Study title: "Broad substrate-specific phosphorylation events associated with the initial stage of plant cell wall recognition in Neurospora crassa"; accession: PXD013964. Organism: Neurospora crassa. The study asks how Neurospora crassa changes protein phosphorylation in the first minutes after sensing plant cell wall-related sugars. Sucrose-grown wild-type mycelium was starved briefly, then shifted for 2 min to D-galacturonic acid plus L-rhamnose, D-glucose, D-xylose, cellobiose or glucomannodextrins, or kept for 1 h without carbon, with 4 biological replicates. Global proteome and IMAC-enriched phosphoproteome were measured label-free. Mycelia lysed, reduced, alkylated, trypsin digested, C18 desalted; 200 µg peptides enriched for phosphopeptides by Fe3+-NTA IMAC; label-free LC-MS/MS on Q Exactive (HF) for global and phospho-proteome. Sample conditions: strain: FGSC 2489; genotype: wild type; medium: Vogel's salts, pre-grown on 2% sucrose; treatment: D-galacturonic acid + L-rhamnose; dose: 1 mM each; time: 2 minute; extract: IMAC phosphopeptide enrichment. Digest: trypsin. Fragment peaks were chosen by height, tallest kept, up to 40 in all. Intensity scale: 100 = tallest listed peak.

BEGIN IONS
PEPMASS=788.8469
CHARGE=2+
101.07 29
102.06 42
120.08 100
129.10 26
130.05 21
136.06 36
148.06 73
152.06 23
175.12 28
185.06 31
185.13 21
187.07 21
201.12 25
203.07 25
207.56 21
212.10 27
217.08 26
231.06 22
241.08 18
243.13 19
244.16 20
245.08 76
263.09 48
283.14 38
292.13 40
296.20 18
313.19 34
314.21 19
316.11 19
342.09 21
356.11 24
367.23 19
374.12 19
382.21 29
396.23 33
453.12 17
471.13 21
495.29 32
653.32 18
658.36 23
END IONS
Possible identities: {"IAQTVIEADEEDDE": "highly likely"}
Formula: C64H101N15O31 | Calculated mass: 1575.6788 Da | Matched intensity: 42% | Cleavages seen: 4 of 13 | Taxon: Neurospora crassa | Measured neutral mass: 1575.679 Da
Annotated peaks: 101.07 [Imm-Q], 102.06 [Imm-E], 130.05 [y1-H2O+], 148.06 [y1+], 185.13 [b2+], 245.08 [y2-H2O+], 263.09 [y2+], 296.20 [internal TVI-H2O], 313.19 [b3+], 314.21 [internal TVI], 316.11 [internal EAD], 356.11 [internal DEE-H2O], 374.12 [internal DEE], 396.23 [b4-H2O+], 495.29 [b5-H2O+]